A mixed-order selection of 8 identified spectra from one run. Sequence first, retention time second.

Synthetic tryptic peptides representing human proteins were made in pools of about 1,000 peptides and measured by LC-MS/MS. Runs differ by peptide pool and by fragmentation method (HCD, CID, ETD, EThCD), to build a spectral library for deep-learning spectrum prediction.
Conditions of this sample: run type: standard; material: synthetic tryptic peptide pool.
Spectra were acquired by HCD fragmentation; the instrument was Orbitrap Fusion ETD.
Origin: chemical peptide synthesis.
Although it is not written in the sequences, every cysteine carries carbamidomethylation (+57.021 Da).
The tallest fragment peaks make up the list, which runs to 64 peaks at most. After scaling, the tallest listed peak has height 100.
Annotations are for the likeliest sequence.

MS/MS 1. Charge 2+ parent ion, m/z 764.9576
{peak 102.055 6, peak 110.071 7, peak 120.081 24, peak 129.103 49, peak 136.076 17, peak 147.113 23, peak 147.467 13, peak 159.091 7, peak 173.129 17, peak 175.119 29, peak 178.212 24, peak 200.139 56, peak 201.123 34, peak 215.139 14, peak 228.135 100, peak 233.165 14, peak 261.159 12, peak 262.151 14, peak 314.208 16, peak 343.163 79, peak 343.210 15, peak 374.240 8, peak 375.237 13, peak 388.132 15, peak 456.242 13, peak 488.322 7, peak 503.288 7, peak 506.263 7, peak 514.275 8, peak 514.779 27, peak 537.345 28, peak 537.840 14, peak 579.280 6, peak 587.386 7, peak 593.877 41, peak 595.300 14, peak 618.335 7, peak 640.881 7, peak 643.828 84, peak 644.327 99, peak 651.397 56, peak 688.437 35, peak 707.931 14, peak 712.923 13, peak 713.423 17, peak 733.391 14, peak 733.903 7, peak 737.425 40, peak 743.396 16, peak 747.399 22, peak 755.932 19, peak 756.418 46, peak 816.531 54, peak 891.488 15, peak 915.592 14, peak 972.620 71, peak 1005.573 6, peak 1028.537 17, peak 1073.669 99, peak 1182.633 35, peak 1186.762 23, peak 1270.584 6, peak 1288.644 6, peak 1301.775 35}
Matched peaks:
ion	m/z
y1 +R	175.119
y2 +S	262.151
y3 +I	375.237
y4 +L	488.322
y5 +V	587.386
y6 +T	688.437
y7 +K	816.531
y8 +V	915.592
y9 +G	972.620
y10 +T	1073.669
y10 2+	537.345
y11 +I	1186.762
y11 2+	593.877
y12 +D	1301.775
y12 2+	651.397
y13 2+ +L	707.931
b2 +NL	228.135
b3 +D	343.163
b4 +I	456.242
a2	200.139
int(TV-CO)	173.129
int(TV)	201.123
int(IT)	215.139
int(TVL)	314.208
y10 2+ M+1	537.840
Shortlist: {"NLDITGVKTVLISR": 0.99}
tR = 41.4 min

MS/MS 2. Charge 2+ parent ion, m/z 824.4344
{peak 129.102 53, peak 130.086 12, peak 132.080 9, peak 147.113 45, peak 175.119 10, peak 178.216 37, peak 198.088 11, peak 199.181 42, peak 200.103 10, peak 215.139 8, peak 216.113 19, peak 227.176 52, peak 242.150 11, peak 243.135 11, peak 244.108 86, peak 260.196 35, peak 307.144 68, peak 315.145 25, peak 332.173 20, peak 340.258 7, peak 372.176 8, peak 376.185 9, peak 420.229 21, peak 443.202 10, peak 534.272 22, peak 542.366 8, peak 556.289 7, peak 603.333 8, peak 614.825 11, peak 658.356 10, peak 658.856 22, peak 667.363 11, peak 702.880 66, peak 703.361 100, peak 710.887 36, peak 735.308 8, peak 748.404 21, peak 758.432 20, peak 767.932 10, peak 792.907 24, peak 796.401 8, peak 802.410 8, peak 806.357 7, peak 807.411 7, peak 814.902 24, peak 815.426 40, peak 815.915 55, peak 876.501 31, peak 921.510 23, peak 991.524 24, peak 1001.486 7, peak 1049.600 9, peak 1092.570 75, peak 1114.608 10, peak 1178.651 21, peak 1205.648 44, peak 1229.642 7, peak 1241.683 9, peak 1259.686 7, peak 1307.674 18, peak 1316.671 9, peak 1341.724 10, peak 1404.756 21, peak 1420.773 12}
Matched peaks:
ion	m/z
y1 +K	147.113
y2 +C	307.144
y3 +L	420.229
y4 +N	534.272
y6 +TL	748.404
y7 +K	876.501
y8 +D	991.524
y9 +T	1092.570
y10 +L	1205.648
y10 2+	603.333
y11 2+ +Q	667.363
y12 +A	1404.756
y12 2+	702.880
b2 +GW	244.108
b3 +A	315.145
b4 +Q	443.202
b5 +L	556.289
b11 2+	614.825
b12 +L	1341.724
y1-H2O	129.102
y1-NH3	130.086
y11-H2O 2+	658.356
y11-NH3 2+	658.856
a2	216.113
prec-H2O 2+	815.426
prec-NH3 2+	815.915
int(AQ)	200.103
int(LT)	215.139
int(QL)	242.150
Shortlist: {"GWAQLTDKTLNLCK": 0.99}
tR = 38.6 min

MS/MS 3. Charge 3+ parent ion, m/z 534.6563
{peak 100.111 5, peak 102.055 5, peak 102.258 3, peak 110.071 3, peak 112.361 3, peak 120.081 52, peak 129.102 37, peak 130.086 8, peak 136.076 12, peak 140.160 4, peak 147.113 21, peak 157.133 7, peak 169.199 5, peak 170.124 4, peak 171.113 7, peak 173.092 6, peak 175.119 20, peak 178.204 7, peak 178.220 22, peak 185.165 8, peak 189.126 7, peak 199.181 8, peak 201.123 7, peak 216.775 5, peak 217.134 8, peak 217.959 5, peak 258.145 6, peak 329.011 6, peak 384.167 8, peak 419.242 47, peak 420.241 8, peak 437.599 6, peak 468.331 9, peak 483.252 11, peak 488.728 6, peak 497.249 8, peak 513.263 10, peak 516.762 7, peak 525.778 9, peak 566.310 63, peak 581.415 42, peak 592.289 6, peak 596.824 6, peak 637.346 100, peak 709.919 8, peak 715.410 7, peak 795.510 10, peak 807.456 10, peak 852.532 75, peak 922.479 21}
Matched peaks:
ion	m/z
y1 +R	175.119
y3 +PF	419.242
y4 +F	566.310
y5 +A	637.346
y7 +GI	807.456
y8 +D	922.479
b4	468.331
b5 +I	581.415
b7 +VD	795.510
b8 +G	852.532
b2-NH3 2+	120.081
int(GI)	171.113
y3 M+1	420.241
Shortlist: {"VRLVIVDGIAFPFR": 0.99}
tR = 53.3 min

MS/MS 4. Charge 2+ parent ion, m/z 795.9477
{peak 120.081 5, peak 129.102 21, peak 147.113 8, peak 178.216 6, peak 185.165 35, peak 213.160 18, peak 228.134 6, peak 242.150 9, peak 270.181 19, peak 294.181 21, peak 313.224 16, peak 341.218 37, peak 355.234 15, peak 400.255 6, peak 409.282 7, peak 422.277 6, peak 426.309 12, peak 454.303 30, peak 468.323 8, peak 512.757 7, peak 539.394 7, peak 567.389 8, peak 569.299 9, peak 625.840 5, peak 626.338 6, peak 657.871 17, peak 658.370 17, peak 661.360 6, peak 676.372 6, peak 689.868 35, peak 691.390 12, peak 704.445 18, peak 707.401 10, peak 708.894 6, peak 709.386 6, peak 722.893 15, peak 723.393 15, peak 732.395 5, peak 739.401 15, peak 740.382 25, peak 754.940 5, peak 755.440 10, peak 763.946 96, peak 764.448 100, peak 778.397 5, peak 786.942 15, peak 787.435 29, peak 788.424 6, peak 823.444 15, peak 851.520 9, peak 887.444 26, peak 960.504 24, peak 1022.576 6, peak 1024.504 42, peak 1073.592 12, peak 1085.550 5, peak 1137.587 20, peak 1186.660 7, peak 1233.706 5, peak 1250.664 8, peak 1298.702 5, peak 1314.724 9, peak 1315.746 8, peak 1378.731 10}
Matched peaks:
ion	m/z
y1 +K	147.113
y2 +F	294.181
y3 +K	422.277
y6 +GNM(+15.99)	740.382
y7 +F	887.444
y8 +H	1024.504
y8 2+	512.757
y9 +L	1137.587
y10 +L	1250.664
y10 2+	625.840
y11 2+ +A	661.360
y12 +G	1378.731
y12 2+	689.868
y13 2+ +V	739.401
b2 +IV	213.160
b3 +G	270.181
b4 +A	341.218
b5 +L	454.303
b6 +L	567.389
b7 +H	704.445
b8 +F	851.520
b10 +GN	1022.576
b13 2+ +M(+15.99)KF	722.893
y1-H2O	129.102
y6-CH4SO	676.372
y7-CH4SO	823.444
y8-CH4SO	960.504
y9-CH4SO	1073.592
y10-CH4SO	1186.660
y12-CH4SO	1314.724
y12-CH4SO 2+	657.871
y13-CH4SO 2+	707.401
b12-CH4SO	1233.706
a2	185.165
a4	313.224
a5	426.309
a6	539.394
prec-CH4SO 2+	763.946
prec-H2O 2+	786.942
prec-NH3 2+	787.435
int(VGA)	228.134
int(GAL)	242.150
int(GALL)	355.234
imm. F	120.081
y10 2+ M+1	626.338
y12-CH4SO 2+ M+1	658.370
b13 2+ M+1	723.393
prec-CH4SO 2+ M+1	764.448
y12-CH4SO M+1	1315.746
Shortlist: {"IVGALLHFGNM(+15.99)KFK": 0.99}
tR = 36.6 min

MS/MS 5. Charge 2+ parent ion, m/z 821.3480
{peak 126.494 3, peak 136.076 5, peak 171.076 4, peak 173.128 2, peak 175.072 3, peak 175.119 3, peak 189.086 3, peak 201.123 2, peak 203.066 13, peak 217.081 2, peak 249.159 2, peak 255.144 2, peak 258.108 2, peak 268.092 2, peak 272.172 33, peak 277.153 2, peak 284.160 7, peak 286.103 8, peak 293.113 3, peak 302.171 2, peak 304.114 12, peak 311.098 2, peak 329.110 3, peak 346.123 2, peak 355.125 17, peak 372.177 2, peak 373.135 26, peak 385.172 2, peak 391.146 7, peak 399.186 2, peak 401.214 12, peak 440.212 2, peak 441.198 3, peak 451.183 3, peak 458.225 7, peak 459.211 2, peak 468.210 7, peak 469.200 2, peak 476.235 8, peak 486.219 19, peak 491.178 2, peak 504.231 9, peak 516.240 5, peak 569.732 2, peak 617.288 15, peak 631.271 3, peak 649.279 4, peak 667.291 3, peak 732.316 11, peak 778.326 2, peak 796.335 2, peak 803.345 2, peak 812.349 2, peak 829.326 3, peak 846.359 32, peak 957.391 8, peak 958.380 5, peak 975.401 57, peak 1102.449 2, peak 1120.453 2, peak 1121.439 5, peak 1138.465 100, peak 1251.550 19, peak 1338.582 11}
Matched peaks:
ion	m/z
y1 +R	175.119
y2 +P	272.172
y3 +E	401.214
y4 +D	516.240
y5 +T	617.288
y6 +D	732.316
y7 +N	846.359
y8 +E	975.401
y9 +Y	1138.465
y9 2+	569.732
y10 +L	1251.550
y11 +S	1338.582
b2 +SD	203.066
b3 +T	304.114
b4 +S	391.146
b5 +L	504.231
b6 +Y	667.291
b7 +E	796.335
y2-NH3	255.144
y7-NH3	829.326
y8-H2O	957.391
y8-NH3	958.380
y9-H2O	1120.453
y9-NH3	1121.439
b3-H2O	286.103
b4-H2O	373.135
b5-H2O	486.219
b6-H2O	649.279
b7-H2O	778.326
a2	175.072
a5	476.235
prec-H2O 2+	812.349
int(TS-H2O)	171.076
int(SL-CO)	173.128
int(TS)	189.086
int(SL)	201.123
int(DT)	217.081
int(LY-CO)	249.159
int(LY)	277.153
int(TSL-H2O)	284.160
int(YE)	293.113
int(TSL)	302.171
int(TDE)	346.123
imm. Y	136.076
Shortlist: {"SDTSLYENDTDEPR": 0.99}
tR = 23.8 min

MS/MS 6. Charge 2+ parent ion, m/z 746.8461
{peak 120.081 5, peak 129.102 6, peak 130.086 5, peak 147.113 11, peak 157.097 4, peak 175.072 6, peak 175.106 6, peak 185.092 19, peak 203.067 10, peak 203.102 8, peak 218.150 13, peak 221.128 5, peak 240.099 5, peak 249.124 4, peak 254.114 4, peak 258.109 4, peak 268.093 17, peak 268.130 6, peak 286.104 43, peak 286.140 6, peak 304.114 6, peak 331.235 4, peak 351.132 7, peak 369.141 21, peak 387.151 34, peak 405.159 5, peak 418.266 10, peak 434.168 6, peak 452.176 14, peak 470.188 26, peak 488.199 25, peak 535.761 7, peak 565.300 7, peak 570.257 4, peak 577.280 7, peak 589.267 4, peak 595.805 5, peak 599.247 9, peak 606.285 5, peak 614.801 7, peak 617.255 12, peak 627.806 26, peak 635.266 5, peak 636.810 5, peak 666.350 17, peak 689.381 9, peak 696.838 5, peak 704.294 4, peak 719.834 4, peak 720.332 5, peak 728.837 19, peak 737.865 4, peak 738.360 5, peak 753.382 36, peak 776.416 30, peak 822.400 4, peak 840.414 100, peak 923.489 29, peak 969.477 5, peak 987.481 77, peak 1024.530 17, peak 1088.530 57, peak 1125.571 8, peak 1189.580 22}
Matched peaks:
ion	m/z
y1 +K	147.113
y2 +A	218.150
y3 +L	331.235
y4 +S	418.266
y5 +M(+15.99)	565.300
y6 +T	666.350
y7 +S	753.382
y8 +S	840.414
y9 +F	987.481
y10 +T	1088.530
y11 +T	1189.580
b2 +DS	203.067
b3 +T	304.114
b4 +T	405.159
y1-H2O	129.102
y1-NH3	130.086
y7-CH4SO	689.381
y8-CH4SO	776.416
y8-H2O	822.400
y9-CH4SO	923.489
y9-H2O	969.477
y10-CH4SO	1024.530
y10-H2O 2+	535.761
y11-CH4SO	1125.571
y12-H2O 2+	636.810
b3-H2O	286.104
b4-H2O	387.151
b5-H2O	488.199
b6-H2O	635.266
a2	175.072
int(TT-CO)	175.106
int(TT-H2O)	185.092
int(TT)	203.102
int(TF-CO)	221.128
int(TF)	249.124
imm. F	120.081
Shortlist: {"DSTTTFSSTM(+15.99)SLAK": 0.99}
tR = 27.0 min

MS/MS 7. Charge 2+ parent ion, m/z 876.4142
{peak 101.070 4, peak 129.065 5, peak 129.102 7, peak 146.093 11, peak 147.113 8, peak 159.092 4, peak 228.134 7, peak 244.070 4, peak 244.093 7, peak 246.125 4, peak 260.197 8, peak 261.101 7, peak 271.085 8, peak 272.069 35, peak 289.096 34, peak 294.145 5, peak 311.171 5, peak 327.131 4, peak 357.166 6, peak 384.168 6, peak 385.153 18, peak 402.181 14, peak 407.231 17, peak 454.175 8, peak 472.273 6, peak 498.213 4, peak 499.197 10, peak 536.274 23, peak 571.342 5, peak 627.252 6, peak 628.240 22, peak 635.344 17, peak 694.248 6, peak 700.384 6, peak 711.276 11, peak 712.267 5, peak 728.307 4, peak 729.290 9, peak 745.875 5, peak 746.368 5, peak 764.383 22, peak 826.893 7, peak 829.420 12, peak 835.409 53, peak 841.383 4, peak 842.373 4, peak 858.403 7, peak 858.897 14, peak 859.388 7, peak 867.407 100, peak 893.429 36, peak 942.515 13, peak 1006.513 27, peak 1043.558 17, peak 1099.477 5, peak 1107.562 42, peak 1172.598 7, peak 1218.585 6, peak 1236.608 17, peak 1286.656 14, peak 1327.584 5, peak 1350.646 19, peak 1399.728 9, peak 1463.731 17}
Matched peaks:
ion	m/z
y1 +K	147.113
y2 +L	260.197
y3 +M(+15.99)	407.231
y4 +E	536.274
y5 +V	635.344
y6 +E	764.383
y7 +E	893.429
y8 +L	1006.513
y9 +T	1107.562
y10 +E	1236.608
y11 +N	1350.646
y12 +L	1463.731
b2 +QC	289.096
b3 +L	402.181
y1-H2O	129.102
y4-CH4SO	472.273
y5-CH4SO	571.342
y6-CH4SO	700.384
y7-CH4SO	829.420
y8-CH4SO	942.515
y9-CH4SO	1043.558
y10-CH4SO	1172.598
y10-H2O	1218.585
y11-CH4SO	1286.656
y12-CH4SO	1399.728
b2-H2O	271.085
b2-NH3	272.069
b3-H2O	384.168
b3-NH3	385.153
b4-H2O	498.213
b4-NH3	499.197
b5-H2O	627.252
b5-NH3	628.240
b6-H2O	728.307
b6-NH3	729.290
b7-H2O	841.383
b7-NH3	842.373
b9-H2O	1099.477
b11-H2O	1327.584
a1	101.070
a2	261.101
prec-H2O 2+	867.407
int(LN)	228.134
int(NE)	244.093
Shortlist: {"QCLNETLEEVEM(+15.99)LK": 0.99}
tR = 44.9 min

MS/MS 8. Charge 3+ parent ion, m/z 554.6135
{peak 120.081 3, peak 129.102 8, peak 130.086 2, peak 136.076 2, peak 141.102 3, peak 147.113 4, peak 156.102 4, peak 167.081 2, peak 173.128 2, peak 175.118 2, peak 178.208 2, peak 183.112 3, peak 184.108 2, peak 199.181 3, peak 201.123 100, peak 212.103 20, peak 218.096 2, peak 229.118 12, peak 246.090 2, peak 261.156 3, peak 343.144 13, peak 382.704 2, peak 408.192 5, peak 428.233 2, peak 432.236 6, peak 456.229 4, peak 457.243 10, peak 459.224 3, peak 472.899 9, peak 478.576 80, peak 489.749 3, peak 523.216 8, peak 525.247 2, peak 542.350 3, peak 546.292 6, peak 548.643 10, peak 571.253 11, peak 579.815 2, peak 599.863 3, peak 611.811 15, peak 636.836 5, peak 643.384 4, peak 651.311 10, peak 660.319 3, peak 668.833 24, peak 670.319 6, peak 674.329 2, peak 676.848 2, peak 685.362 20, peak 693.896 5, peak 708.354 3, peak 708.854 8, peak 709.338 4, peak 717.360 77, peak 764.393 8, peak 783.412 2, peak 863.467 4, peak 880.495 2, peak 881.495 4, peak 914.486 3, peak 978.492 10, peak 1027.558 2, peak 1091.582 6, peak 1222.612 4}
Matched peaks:
ion	m/z
y1 +K	147.113
y2 +N	261.156
y3 +M(+15.99)	408.192
y4 +D	523.216
y5 +K	651.311
y6 +L	764.393
y6 2+	382.704
y7 +V	863.467
y7 2+	432.236
y8 +D	978.492
y8 2+	489.749
y9 +L	1091.582
y9 2+	546.292
y10 +M	1222.612
y10 2+	611.811
y11 2+ +N	668.833
y12 2+ +P	717.360
y12 3+	478.576
b2 +DI	229.118
b5 +PNM	571.253
y1-H2O	129.102
y1-NH3	130.086
y4-CH4SO	459.224
y8-CH4SO	914.486
y10-CH4SO 2+	579.815
y11-CH4SO 2+	636.836
y11-NH3 2+	660.319
y12-CH4SO 2+	685.362
y12-H2O 2+	708.354
y12-NH3 2+	708.854
a2	201.123
int(PN-CO)	184.108
int(PN)	212.103
int(NM-CO)	218.096
int(NM)	246.090
int(PNM)	343.144
int(IPNM)	456.229
int(PNMLDV)	670.319
Shortlist: {"DIPNMLDVLKDM(+15.99)NK": 0.99}
tR = 47.1 min